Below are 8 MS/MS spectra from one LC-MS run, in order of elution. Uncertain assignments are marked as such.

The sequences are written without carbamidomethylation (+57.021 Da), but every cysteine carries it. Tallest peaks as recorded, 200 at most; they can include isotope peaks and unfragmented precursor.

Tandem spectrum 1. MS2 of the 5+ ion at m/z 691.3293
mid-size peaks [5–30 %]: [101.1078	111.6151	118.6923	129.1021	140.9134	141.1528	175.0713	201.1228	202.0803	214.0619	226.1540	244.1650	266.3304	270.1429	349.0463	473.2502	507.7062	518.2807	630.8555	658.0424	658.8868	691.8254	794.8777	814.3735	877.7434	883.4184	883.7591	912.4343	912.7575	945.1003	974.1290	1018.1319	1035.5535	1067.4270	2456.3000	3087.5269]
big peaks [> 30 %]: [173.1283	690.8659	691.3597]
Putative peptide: LSSIDSNSSETNTHSDDSSLNPKPPTSHSGKPK isolated at M+1 [0.45] / LSSIDSN(+0.98)SSETNTHSDDSSLNPKPPTSHSGKPK [0.05] / LSSIDSNSSETN(+0.98)THSDDSSLNPKPPTSHSGKPK [0.05]
Observed mass: 3451.610 Da (M+1 peak)
Annotation under the best match: 101.11: immonium K, 129.10: y1-H2O, 173.13: a2, 201.12: b2, 226.15: y2-H2O, 244.17: y2, 270.14: b3-H2O, 518.28: y10^2, 630.86: y12^2, 883.42: y25^3, 883.76: y25^3 iso1, 912.43: y26^3, 1035.55: y10

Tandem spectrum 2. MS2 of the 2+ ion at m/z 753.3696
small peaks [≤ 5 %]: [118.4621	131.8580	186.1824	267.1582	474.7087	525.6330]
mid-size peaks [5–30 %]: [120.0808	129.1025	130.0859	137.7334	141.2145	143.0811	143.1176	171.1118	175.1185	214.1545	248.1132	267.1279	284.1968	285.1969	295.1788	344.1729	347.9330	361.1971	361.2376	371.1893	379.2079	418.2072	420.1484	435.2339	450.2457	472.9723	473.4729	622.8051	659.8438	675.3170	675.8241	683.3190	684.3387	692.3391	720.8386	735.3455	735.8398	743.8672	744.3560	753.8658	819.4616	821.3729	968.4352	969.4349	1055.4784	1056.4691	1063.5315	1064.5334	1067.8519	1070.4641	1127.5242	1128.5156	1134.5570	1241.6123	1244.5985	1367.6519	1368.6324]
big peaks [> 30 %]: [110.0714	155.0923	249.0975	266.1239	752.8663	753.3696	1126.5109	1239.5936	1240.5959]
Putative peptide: HQIASFEQEPYR isolated at M+1 [0.90]
Calculated mass: 1503.7106 Da
Organism: Marchantia polymorpha
Observed mass: 1504.725 Da (M+1 peak)
Residues whose order the peaks leave open: Q8-E9, P10-Y11
Annotation: 110.07: immonium H, 120.08: immonium F, 175.12: y1, 248.11: b2-H2O, 249.10: b2-NH3, 266.12: b2, 267.13: b2 iso1, 361.20: b3-H2O, 379.21: b3, 418.21: y3-NH3, 435.23: y3, 450.25: b4, 675.32: y5-NH3, 684.34: b6, 692.34: y5, 744.36: precursor-NH3^2, 821.37: y6, 968.44: y7, 969.43: y7 iso1, 1055.48: y8, 1126.51: y9, 1127.52: y9 iso1, 1239.59: y10, 1240.60: y10 iso1, 1367.65: y11

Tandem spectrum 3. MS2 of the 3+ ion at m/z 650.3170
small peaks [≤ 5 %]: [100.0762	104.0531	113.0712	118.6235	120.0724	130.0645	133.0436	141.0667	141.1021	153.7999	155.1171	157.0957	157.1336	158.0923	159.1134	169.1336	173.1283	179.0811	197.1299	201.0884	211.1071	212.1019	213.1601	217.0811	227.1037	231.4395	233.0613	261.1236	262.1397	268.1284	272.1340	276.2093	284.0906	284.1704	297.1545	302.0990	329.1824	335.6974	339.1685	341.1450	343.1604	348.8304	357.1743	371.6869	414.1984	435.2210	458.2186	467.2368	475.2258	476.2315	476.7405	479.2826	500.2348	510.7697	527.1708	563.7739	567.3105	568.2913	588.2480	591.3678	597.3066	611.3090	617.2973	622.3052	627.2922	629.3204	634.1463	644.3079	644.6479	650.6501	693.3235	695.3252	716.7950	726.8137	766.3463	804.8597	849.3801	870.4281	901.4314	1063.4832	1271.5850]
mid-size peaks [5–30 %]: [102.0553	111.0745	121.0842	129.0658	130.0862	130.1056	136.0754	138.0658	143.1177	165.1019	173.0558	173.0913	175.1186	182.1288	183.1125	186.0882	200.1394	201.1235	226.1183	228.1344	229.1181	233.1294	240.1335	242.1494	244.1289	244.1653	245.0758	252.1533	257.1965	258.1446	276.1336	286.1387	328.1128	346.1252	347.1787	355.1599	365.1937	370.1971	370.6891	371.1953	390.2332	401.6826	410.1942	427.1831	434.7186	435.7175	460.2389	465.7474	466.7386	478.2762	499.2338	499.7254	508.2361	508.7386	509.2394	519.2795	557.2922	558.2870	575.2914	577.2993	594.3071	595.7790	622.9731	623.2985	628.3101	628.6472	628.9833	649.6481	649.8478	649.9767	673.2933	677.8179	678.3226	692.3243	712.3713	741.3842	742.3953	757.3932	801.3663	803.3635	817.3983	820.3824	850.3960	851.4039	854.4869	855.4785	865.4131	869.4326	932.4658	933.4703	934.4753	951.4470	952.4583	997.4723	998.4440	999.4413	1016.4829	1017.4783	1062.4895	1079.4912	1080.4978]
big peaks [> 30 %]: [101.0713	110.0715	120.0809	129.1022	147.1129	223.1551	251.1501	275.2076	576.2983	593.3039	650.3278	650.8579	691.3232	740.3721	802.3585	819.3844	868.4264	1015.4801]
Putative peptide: HLNLDFQM(+15.99)IQDGEDKK isolated at M+2 [0.99]
Calculated mass: 1945.9204 Da
Organism: Marchantia polymorpha
Observed mass: 1947.929 Da (M+2 peak)
Residues whose order the peaks leave open: H1-L2
Annotation: 101.07: immonium Q, 102.06: immonium E, 104.05: immonium M, 110.07: immonium H, 111.07: immonium H iso1, 120.08: immonium F, 121.08: immonium F iso1, 129.10: y1-H2O, 130.09: y1-NH3, 130.11: y1-H2O iso1, 147.11: y1, 173.06: DG internal, 200.14: LN-CO internal, 201.12: LD-CO internal, 217.08: ED-CO internal, 223.16: a2, 228.13: LN internal, 229.12: LD internal, 242.15: IQ internal, 244.13: DK internal, 245.08: ED internal, 251.15: b2, 252.15: b2 iso1, 257.20: y2-H2O, 275.21: y2, 276.13: FQ internal, 276.21: y2 iso1, 297.15: b5^2, 302.10: DGE internal, 343.16: NLD internal, 347.18: b3-H2O, 357.17: IQD internal, 365.19: b3, 370.69: b6^2, 390.23: y3, 401.68: y7-NH3^2, 410.19: y7^2, 414.20: IQDG internal, 434.72: b7^2, 435.22: b7^2 iso1, 458.22: y8-NH3^2, 466.74: y8^2, 467.24: y8^2 iso1, 478.28: b4, 479.28: b4 iso1, 499.23: b8-H2O^2, 499.73: b8-NH3^2, 508.24: b8^2, 508.74: b8^2 iso1, 509.24: b8^2 iso2, 519.28: y4, 558.29: y5-H2O, 575.29: b5-H2O, 576.30: y5, 577.30: y5 iso1, 593.30: b5, 594.31: b5 iso1, 628.31: precursor-CH4SO^3, 628.65: precursor-CH4SO^3 iso1, 628.98: precursor-CH4SO^3 iso2, 629.32: precursor-CH4SO^3 iso3, 649.65: precursor^3, 649.98: precursor^3 iso1, 677.82: y11^2, 678.32: y11^2 iso1, 691.32: y6, 692.32: y6 iso1, 693.32: y6 iso2, 726.81: y12-NH3^2, 740.37: b6, 801.37: y7-H2O, 802.36: y7-NH3, 803.36: y7-NH3 iso1, 819.38: y7, 820.38: y7 iso1, 851.40: b7-NH3, 868.43: b7, 869.43: b7 iso1, 870.43: b7 iso2, 932.47: y8, 933.47: y8 iso1, 934.48: y8 iso2, 998.44: b8-NH3, 999.44: b8-NH3 iso1

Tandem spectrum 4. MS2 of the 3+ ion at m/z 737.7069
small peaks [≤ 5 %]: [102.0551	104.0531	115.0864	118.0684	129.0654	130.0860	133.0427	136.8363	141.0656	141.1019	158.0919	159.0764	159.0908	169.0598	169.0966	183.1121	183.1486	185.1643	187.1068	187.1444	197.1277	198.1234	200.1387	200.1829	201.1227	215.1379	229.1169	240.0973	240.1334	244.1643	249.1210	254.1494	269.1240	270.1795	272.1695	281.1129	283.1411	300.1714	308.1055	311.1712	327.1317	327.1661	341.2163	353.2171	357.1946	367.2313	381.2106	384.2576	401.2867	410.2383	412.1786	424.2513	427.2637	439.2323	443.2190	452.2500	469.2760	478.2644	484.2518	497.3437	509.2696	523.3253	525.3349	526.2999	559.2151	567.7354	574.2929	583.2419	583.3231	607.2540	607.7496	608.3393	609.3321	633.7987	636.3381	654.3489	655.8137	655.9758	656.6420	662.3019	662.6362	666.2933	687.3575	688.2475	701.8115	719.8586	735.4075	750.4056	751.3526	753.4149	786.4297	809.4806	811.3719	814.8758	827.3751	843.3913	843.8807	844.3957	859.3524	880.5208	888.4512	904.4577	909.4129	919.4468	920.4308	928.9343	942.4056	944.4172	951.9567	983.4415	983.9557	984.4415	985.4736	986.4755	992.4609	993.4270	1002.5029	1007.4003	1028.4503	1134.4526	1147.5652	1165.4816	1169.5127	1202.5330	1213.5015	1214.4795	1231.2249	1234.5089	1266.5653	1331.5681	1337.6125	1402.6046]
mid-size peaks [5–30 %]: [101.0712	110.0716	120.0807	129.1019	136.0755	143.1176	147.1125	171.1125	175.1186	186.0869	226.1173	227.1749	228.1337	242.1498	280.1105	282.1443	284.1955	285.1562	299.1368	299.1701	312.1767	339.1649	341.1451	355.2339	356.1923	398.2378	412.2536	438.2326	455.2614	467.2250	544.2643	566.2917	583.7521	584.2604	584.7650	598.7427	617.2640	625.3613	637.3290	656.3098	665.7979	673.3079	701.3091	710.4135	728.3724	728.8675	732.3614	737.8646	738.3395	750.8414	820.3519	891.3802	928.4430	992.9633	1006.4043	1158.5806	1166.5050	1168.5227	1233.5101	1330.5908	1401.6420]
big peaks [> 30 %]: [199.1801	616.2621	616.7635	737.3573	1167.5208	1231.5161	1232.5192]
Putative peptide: ILQGLGQVAVPQDAM(+15.99)ETMHR isolated at M+1 [0.99]
Calculated mass: 2209.0984 Da
Observed mass: 2210.099 Da (M+1 peak)
Residues whose order the peaks leave open: none
Annotation: 101.07: immonium Q, 102.06: immonium E, 104.05: immonium M, 110.07: immonium H, 143.12: GL-CO internal, 158.09: y1-NH3, 171.11: GL internal, 175.12: y1, 186.09: QG internal, 197.13: VP internal, 198.12: PQ-CO internal, 199.18: a2, 200.14: QV-CO internal, 200.18: a2 iso1, 226.12: PQ internal, 227.17: b2, 228.13: QV internal, 242.15: LQ internal, 270.18: VAV internal, 285.16: GQV internal, 299.17: LQG internal, 300.17: LQG internal iso1, 312.18: y2, 341.15: PQD internal, 355.23: b3, 356.19: QGLG internal, 357.19: QGLG internal iso1, 367.23: VAVP internal, 384.26: a4, 398.24: LGQV internal, 412.18: PQDA internal, 412.25: b4, 443.22: y3, 497.34: a5, 525.33: b5, 544.26: y4, 559.22: y9-NH3^2, 567.74: y9^2, 584.26: y10-CH4SO^2, 584.77: y10-CH4SO^2 iso1, 607.25: y10-H2O^2, 616.26: y10^2, 616.76: y10^2 iso1, 617.26: y10^2 iso2, 633.80: y11-CH4SO^2, 665.80: y11^2, 666.29: y11^2 iso1, 673.31: y5, 701.31: y12^2, 701.81: y12^2 iso1, 710.41: b7, 750.84: y13^2, 809.48: b8, 814.88: y14^2, 820.35: y6, 827.38: y7-CH4SO, 843.39: y15^2, 880.52: b9, 891.38: y7, 919.45: y17-H2O^2, 928.44: y17^2, 942.41: y8-CH4SO, 983.96: y18-NH3^2, 992.46: y18^2, 992.96: y18^2 iso1, 1006.40: y8, 1007.40: y8 iso1, 1134.45: y9, 1167.52: y10-CH4SO, 1168.52: y10-CH4SO iso1, 1213.50: y10-H2O, 1214.48: y10-NH3, 1231.52: y10, 1232.52: y10 iso1, 1330.59: y11

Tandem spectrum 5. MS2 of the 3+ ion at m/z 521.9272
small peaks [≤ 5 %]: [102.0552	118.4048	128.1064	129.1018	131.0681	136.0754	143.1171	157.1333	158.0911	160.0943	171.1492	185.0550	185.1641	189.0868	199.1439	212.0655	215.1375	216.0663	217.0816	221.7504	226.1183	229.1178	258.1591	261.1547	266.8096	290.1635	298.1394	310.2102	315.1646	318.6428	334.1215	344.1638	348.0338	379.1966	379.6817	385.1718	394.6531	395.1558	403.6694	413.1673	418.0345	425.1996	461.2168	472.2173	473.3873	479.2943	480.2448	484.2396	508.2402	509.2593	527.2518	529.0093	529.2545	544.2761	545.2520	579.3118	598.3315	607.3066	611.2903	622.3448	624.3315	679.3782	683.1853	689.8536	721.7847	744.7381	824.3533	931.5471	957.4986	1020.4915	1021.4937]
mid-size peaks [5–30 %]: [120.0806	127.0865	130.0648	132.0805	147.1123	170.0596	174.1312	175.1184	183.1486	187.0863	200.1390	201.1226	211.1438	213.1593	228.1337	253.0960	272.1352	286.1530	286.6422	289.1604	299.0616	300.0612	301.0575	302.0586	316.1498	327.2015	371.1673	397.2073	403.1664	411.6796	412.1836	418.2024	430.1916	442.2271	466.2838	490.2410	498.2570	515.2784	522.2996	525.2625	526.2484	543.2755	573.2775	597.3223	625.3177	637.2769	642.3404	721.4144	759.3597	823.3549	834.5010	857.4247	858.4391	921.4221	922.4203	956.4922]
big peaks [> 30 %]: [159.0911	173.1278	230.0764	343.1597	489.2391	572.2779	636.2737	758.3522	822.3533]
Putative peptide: SLDNLVVWM(+15.99)AENR isolated at M+1 [0.99]
Calculated mass: 1561.7559 Da
Organism: Marchantia polymorpha
Observed mass: 1562.760 Da (M+1 peak)
Residues whose order the peaks leave open: S1-L2
Annotation: 102.06: immonium E, 158.09: y1-NH3, 159.09: immonium W, 160.09: immonium W iso1, 171.15: VV-CO internal, 173.13: a2, 174.13: a2 iso1, 175.12: y1, 185.16: LV-CO internal, 199.14: VV internal, 200.14: NL-CO internal, 201.12: b2, 213.16: LV internal, 228.13: NL internal, 229.12: LD internal, 230.08: DN internal, 258.16: VW-CO internal, 272.14: y2-NH3, 286.15: VW internal, 286.64: y5-CH4SO^2, 289.16: y2, 290.16: y2 iso1, 298.14: b3-H2O, 316.15: b3, 318.64: y5^2, 327.20: NLV internal, 334.12: WM(+15.99) internal, 343.16: LDN internal, 344.16: LDN internal iso1, 379.68: y6-CH4SO^2, 403.17: y6-NH3^2, 403.67: y6-NH3^2 iso1, 411.68: y6^2, 412.18: b4-H2O, 413.17: b4-NH3, 418.20: y3, 430.19: b4, 442.23: DNLV internal, 461.22: y7^2, 472.22: y4-NH3, 489.24: y4, 490.24: y4 iso1, 515.28: a5, 525.26: b5-H2O, 526.25: b5-NH3, 527.25: b5-NH3 iso1, 543.28: b5, 544.28: b5 iso1, 572.28: y5-CH4SO, 573.28: y5-CH4SO iso1, 624.33: b6-H2O, 625.32: b6-NH3, 636.27: y5, 637.28: y5 iso1, 642.34: b6, 758.35: y6-CH4SO, 759.36: y6-CH4SO iso1, 822.35: y6, 823.35: y6 iso1, 824.35: y6 iso2, 857.42: y7-CH4SO, 921.42: y7, 922.42: y7 iso1, 956.49: y8-CH4SO, 957.50: y8-CH4SO iso1, 1020.49: y8, 1021.49: y8 iso1

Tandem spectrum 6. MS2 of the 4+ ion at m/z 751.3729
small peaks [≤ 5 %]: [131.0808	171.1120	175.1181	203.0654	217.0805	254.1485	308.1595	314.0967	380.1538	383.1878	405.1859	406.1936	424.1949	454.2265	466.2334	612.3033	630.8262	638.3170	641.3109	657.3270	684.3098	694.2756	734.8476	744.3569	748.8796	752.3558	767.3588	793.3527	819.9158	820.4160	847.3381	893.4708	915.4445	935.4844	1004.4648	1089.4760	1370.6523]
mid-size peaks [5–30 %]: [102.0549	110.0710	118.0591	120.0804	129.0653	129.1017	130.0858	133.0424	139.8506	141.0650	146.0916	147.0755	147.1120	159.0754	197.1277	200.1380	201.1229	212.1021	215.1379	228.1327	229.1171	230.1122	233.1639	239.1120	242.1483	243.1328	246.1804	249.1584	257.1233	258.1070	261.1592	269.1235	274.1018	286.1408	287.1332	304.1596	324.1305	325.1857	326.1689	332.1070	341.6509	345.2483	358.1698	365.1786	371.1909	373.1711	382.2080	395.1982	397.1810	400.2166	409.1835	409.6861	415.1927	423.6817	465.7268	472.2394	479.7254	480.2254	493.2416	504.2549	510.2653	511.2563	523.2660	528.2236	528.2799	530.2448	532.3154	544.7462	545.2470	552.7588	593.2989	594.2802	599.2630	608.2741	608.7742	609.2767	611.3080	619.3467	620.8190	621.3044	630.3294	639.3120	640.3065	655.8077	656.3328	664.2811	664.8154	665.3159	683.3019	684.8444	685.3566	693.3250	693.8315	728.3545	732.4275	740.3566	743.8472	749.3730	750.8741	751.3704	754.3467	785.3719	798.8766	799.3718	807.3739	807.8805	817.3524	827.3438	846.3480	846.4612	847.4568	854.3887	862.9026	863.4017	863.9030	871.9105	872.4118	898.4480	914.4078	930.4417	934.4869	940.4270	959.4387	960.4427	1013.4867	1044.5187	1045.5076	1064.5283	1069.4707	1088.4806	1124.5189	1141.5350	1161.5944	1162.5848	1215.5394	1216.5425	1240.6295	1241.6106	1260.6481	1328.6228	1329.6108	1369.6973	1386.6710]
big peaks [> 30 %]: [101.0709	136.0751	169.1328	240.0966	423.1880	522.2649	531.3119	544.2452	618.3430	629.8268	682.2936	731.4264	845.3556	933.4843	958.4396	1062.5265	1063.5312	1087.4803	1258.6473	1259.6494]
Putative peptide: EGHVVCYLEQLGTQQPVESDISGEVVK isolated at M+2 [0.99]
Calculated mass: 2999.4546 Da
Organism: Marchantia polymorpha
Observed mass: 3001.462 Da (M+2 peak)
Residues whose order the peaks leave open: E1-H3, S19-D20, G23-E24
Annotation: 101.07: immonium Q, 102.05: a1, 110.07: immonium H, 129.10: y1-H2O, 130.09: y1-NH3, 133.04: immonium C(cam), 136.08: immonium Y, 147.11: y1, 159.08: a2, 169.13: PV-CO internal, 171.11: LG internal, 197.13: PV internal, 201.12: IS internal, 203.07: SD internal, 212.10: b4^2, 215.14: LE-CO internal, 217.08: ES internal, 229.12: VE internal, 230.11: TQ internal, 240.10: EQ-H2O internal, 242.15: QL internal, 243.13: LE internal, 246.18: y2, 257.12: QQ internal, 258.11: EQ internal, 269.12: GTQ-H2O internal, 274.10: SGE internal, 286.14: GEV internal, 287.13: GTQ internal, 308.16: PVE-H2O internal, 314.10: ESD-H2O internal, 324.13: b3, 325.19: QPV internal, 326.17: PVE internal, 332.11: ESD internal, 341.65: b6^2, 345.25: y3, 358.17: TQQ internal, 371.19: LEQ internal, 373.17: DISG internal, 400.22: QLGT internal, 405.19: b4-H2O, 406.19: YLE internal, 415.19: GTQQ internal, 454.23: QPVE internal, 479.73: b8^2, 480.23: b8^2 iso1, 504.25: b5-H2O, 522.26: b5, 523.27: b5 iso1, 528.22: PVESD internal, 531.31: y5, 532.32: y5 iso1, 544.25: b9^2, 544.75: b9^2 iso1, 545.25: b9^2 iso2, 599.26: b10-H2O^2, 608.27: b10^2, 608.77: b10^2 iso1, 609.28: b10^2 iso2, 618.34: y6, 619.35: y6 iso1, 620.82: y12-H2O^2, 629.83: y12^2, 630.33: y12^2 iso1, 630.83: y12^2 iso2, 641.31: PVESDI internal, 655.81: b11-H2O^2, 664.28: b6-H2O, 664.82: b11^2, 665.32: b11^2 iso1, 682.29: b6, 683.30: b6 iso1, 684.31: b6 iso2, 684.84: y13-H2O^2, 693.33: b12^2, 693.83: b12^2 iso1, 731.43: y7, 732.43: y7 iso1, 734.85: b13-H2O^2, 743.85: b13^2, 748.88: y14-H2O^2, 749.37: y14-NH3^2, 798.88: b14-H2O^2, 799.37: b14-H2O^2 iso1, 827.34: b7-H2O, 845.36: b7, 862.90: b15-H2O^2, 863.40: b15-H2O^2 iso1, 863.90: b15-H2O^2 iso2, 871.91: b15^2, 872.41: b15^2 iso1, 930.44: a8, 933.48: y9, 934.49: y9 iso1, 935.48: y9 iso2, 940.43: b8-H2O, 958.44: b8, 959.44: b8 iso1, 960.44: b8 iso2, 1044.52: y10-H2O, 1045.51: y10-NH3, 1062.53: y10, 1063.53: y10 iso1, 1064.53: y10 iso2, 1069.47: b9-H2O, 1087.48: b9, 1088.48: b9 iso1, 1089.48: b9 iso2, 1161.59: y11, 1215.54: b10, 1216.54: b10 iso1, 1240.63: y12-H2O, 1241.61: y12-NH3, 1258.65: y12, 1259.65: y12 iso1, 1260.65: y12 iso2, 1328.62: b11

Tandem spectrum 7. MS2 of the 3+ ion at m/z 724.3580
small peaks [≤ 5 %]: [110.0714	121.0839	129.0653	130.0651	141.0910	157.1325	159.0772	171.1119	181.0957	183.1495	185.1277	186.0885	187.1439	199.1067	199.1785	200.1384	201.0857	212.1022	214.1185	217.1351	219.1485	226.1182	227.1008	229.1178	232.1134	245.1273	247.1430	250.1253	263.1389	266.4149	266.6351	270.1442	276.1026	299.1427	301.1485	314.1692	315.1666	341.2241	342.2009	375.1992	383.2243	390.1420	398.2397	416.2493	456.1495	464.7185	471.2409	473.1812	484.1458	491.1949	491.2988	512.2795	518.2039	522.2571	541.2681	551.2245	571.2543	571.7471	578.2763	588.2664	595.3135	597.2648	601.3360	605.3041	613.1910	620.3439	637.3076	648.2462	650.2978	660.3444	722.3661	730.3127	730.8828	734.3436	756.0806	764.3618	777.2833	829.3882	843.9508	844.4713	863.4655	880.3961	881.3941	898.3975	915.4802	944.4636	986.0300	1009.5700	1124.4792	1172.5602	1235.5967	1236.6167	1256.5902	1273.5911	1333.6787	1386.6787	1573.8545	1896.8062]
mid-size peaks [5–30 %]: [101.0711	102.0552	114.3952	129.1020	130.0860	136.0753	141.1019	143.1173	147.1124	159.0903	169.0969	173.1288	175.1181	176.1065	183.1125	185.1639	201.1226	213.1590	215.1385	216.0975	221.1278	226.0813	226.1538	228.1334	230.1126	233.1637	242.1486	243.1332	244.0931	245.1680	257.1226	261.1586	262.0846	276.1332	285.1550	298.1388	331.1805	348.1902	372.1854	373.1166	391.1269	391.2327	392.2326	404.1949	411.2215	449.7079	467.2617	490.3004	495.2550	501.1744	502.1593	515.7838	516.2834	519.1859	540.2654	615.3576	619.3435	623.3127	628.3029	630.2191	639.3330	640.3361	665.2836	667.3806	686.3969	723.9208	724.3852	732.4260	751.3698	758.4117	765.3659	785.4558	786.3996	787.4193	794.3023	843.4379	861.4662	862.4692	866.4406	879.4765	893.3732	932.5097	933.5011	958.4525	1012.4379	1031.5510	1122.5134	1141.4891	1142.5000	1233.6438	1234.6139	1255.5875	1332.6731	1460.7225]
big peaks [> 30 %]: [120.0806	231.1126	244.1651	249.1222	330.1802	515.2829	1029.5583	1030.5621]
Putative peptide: FTVFQQM(+15.99)NEPAEIEVFPK isolated at M+1 [0.99]
Calculated mass: 2169.0452 Da
Organism: Marchantia polymorpha
Observed mass: 2170.052 Da (M+1 peak)
Residues whose order the peaks leave open: F1-T2, M7-E9
Annotation: 101.07: immonium Q, 102.06: immonium E, 120.08: immonium F, 121.08: immonium F iso1, 129.10: y1-H2O, 130.09: y1-NH3, 141.10: PA-CO internal, 147.11: y1, 169.10: PA internal, 173.13: TV-CO internal, 183.11: TV-H2O internal, 199.11: EP-CO internal, 201.09: AE internal, 201.12: TV internal, 215.14: EI-CO internal, 216.10: NE-CO internal, 219.15: VF-CO internal, 221.13: a2, 226.08: NE-H2O internal, 226.15: y2-H2O, 227.10: EP internal, 229.12: EV internal, 231.11: b2-H2O, 232.11: b2-H2O iso1, 243.13: EI internal, 244.09: NE internal, 244.17: y2, 245.13: FP internal, 245.17: y2 iso1, 247.14: VF internal, 249.12: b2, 250.13: b2 iso1, 257.12: QQ internal, 262.08: M(+15.99)N internal, 276.10: QM(+15.99) internal, 276.13: FQ internal, 298.14: EPA internal, 299.14: EPA internal iso1, 314.17: AEI internal, 330.18: b3-H2O, 331.18: b3-H2O iso1, 342.20: IEV internal, 348.19: b3, 373.12: M(+15.99)NE-H2O internal, 375.20: VFQ internal, 390.14: QM(+15.99)N internal, 391.13: M(+15.99)NE internal, 391.23: y3, 392.23: y3 iso1, 411.22: PAEI internal, 467.26: a4, 471.24: EIEV internal, 490.30: y4, 495.26: b4, 515.28: y9^2, 515.78: y9^2 iso1, 516.28: y9^2 iso2, 518.20: QQM(+15.99)N internal, 519.19: QM(+15.99)NE internal, 540.27: PAEIE internal, 541.27: PAEIE internal iso1, 551.22: FQQM(+15.99) internal, 601.34: y5-H2O, 605.30: b5-H2O, 619.34: y5, 620.34: y5 iso1, 623.31: b5, 639.33: PAEIEV internal, 640.34: PAEIEV internal iso1, 732.43: y6, 734.34: b6-NH3, 751.37: b6, 765.37: y13-H2O^2, 829.39: y14-H2O^2, 861.47: y7, 862.47: y7 iso1, 863.47: y7 iso2, 880.40: b7-H2O, 881.39: b7-H2O iso1, 915.48: y8-NH3, 932.51: y8, 1029.56: y9, 1030.56: y9 iso1, 1124.48: b9-NH3, 1141.49: b9, 1142.50: b9 iso1

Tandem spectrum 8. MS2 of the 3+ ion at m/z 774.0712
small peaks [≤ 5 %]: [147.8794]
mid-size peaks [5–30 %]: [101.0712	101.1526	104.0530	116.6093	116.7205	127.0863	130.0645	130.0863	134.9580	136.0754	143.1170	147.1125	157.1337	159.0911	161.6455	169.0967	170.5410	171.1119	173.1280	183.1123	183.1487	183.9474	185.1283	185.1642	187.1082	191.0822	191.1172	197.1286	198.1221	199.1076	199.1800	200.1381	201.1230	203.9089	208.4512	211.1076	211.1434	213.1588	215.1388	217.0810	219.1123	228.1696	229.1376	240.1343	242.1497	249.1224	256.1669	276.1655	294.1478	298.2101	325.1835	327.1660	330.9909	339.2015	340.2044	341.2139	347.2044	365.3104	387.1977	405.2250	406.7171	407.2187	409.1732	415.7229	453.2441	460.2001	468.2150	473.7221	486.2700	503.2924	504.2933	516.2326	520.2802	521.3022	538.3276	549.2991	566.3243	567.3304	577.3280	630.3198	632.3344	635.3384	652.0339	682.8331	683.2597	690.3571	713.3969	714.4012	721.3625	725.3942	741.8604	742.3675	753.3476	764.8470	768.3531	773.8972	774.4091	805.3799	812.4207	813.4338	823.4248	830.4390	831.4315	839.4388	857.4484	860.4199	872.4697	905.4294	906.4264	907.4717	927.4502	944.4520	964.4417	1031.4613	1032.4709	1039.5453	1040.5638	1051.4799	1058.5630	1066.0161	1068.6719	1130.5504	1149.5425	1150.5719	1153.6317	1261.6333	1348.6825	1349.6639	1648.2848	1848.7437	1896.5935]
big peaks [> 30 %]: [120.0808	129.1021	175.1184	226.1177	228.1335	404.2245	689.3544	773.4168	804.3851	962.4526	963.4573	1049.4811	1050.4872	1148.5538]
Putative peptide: INPQIFGSISIVSGTDGEVGATR isolated at M+2 [0.99]
Calculated mass: 2317.1914 Da
Organism: Marchantia polymorpha
Observed mass: 2319.192 Da (M+2 peak)
Residues whose order the peaks leave open: I1-N2, G7-S8, I9-S10
Annotation: 101.07: immonium Q, 120.08: immonium F, 169.10: VS-H2O internal, 173.13: SI-CO internal, 175.12: y1, 183.11: SI-H2O internal, 185.16: IV-CO internal, 187.11: VS internal, 198.12: PQ-CO internal, 200.14: a2, 201.12: SI internal, 211.11: b2-NH3, 213.16: IV internal, 217.08: TD internal, 226.12: PQ internal, 228.13: b2, 229.14: b2 iso1, 242.15: QI internal, 276.17: y2, 325.18: b3, 339.20: PQI internal, 340.20: PQI internal iso1, 347.20: y3, 387.20: y4-NH3, 404.22: y4, 405.23: y4 iso1, 453.24: b4, 486.27: y5-NH3, 503.29: y5, 504.29: y5 iso1, 549.30: b5-NH3, 566.32: b5, 567.33: b5 iso1, 630.32: PQIFGS internal, 632.33: y6, 689.35: y7, 690.36: y7 iso1, 713.40: b6, 714.40: b6 iso1, 804.39: y8, 839.44: b8-H2O, 857.45: b8, 905.43: y9, 906.43: y9 iso1, 962.45: y10, 963.46: y10 iso1, 1039.55: b10-H2O, 1049.48: y11, 1050.49: y11 iso1, 1130.55: y12-H2O, 1148.55: y12, 1153.63: b11-NH3, 1261.63: y13

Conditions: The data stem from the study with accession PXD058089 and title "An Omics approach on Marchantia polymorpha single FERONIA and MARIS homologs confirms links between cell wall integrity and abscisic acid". Organism(s): Marchantia polymorpha. Recorded for this sample: run type: fraction series; material: thallus with rhizoids; pooled conditions: Tak-1, Tak-2, Mpfer-1, Mpmri-1; extract: strong cation exchange fractionation; fraction: SCX fraction 8. Protease: trypsin. MS/MS on Q Exactive Plus, fragmentation by HCD.